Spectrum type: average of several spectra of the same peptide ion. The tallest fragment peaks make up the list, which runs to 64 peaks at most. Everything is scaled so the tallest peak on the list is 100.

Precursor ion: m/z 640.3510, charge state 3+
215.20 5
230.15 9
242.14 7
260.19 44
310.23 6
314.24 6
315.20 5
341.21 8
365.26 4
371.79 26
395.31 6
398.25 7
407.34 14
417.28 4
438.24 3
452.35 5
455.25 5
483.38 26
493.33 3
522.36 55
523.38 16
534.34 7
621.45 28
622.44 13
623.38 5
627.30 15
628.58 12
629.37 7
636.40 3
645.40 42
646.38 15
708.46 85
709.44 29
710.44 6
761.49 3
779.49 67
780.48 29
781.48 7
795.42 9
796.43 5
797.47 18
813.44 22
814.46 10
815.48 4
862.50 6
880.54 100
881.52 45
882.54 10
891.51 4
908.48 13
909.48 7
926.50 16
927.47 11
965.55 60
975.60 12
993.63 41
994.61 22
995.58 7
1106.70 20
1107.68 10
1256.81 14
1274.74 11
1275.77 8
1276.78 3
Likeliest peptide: TWQTQPALLTASVALYR
ID confidence: 99%
Formula: C88H139N23O25
Calculated mass: 1918.0312 Da
Explained intensity: 77%
Cleavages seen: 9 of 16
Species: Escherichia coli
Fragment assignments: 260.19 a2; 371.79 b6++; 398.25 b3-H2O; 407.34 b7++; 522.36 y4; 523.38 y4 M+1; 621.45 y5; 622.44 y5 M+1; 627.30 b5-H2O; 645.40 b5; 646.38 b5 M+1; 708.46 y6; 709.44 y6 M+1; 761.49 y7-H2O; 779.49 y7; 780.48 y7 M+1; 795.42 b7-H2O; 813.44 b7; 814.46 b7 M+1; 862.50 y8-H2O; 880.54 y8; 881.52 y8 M+1; 908.48 b8-H2O; 909.48 b8-H2O M+1; 926.50 b8; 927.47 b8 M+1; 975.60 y9-H2O; 993.63 y9; 994.61 y9 M+1; 1106.70 y10; 1107.68 y10 M+1; 1256.81 y12-H2O; 1274.74 y12; 1275.77 y12 M+1

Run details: The sample originates from Escherichia coli. Dissociation method: HCD. Low-resolution MS/MS; allow 0.5 m/z on fragment masses.